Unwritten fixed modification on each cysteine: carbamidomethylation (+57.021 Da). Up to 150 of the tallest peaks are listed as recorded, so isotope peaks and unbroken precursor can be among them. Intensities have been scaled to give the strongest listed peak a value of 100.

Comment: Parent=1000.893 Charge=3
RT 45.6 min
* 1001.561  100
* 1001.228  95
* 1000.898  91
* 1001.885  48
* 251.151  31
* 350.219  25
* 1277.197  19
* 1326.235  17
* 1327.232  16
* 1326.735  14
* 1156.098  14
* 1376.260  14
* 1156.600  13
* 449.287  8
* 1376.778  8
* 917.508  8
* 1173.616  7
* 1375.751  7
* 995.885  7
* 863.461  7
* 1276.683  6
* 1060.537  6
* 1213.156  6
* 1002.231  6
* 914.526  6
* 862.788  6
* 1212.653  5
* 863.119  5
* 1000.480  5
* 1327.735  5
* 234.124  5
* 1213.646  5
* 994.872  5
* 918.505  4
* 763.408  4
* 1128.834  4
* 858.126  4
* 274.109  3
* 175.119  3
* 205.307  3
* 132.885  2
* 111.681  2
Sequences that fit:
1. LHVVKIVAKKYRNYDIPAEMTGLWR (probable)
Mods: none | Theoretical neutral mass: 2999.6531 Da | Matched intensity: 77% | Bond coverage: 8 of 24 | Taxon: Homo sapiens | Neutral mass: 2999.657 Da
Ions assigned:
- y1, 175.119
- b2, 251.151
- b3, 350.219
- b4, 449.287
- b15^2, 914.526
- y23^3, 917.508
- precursor-H2O^3, 994.872
- precursor^3, 1000.898
- precursor^3 iso1, 1001.228
- precursor^3 iso2, 1001.561
- y9, 1060.537
- y19^2, 1156.098
- y19^2 iso1, 1156.600
- y10, 1173.616
- y20^2, 1212.653
- y20^2 iso1, 1213.156
- y21^2, 1276.683
- y22^2, 1326.235
- y22^2 iso1, 1326.735
- y22^2 iso2, 1327.232
- y22^2 iso3, 1327.735
- y23^2, 1375.751
- y23^2 iso1, 1376.260

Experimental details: The sample was taken from Homo sapiens. For digestion, trypsin was used. Fragmentation was carried out by HCD.